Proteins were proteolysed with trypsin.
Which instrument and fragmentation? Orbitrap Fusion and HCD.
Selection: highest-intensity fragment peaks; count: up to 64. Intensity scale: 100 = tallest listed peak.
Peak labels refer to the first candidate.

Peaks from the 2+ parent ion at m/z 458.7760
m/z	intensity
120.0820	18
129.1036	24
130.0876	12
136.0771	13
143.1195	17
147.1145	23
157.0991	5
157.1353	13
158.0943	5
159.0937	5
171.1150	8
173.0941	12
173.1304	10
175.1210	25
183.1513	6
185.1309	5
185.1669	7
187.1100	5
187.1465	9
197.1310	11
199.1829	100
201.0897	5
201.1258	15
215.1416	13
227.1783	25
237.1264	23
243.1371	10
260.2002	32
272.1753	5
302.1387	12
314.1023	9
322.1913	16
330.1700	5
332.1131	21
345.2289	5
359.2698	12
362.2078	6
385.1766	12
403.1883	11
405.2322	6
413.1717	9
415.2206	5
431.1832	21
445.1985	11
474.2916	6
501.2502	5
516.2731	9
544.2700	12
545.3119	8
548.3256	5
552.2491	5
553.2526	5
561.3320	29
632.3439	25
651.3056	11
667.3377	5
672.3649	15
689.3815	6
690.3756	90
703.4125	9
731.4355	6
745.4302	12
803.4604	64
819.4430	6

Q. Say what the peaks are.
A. 147.1145: y1; 260.2002: y2; 359.2698: y3; 561.3320: y5; 690.3756: y6; 803.4604: y7; 227.1783: b2; 129.1036: y1-H2O; 130.0876: y1-NH3; 672.3649: y6-H2O; 199.1829: a2; 215.1416: internal LE-CO; 243.1371: internal LE; 302.1387: internal SDV; 314.1023: internal ESD-H2O; 330.1700: internal LES; 332.1131: internal ESD; 415.2206: internal SDVL; 431.1832: internal ESDV; 445.1985: internal LESD

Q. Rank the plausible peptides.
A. ILESDVLK
Assignment confidence: 95%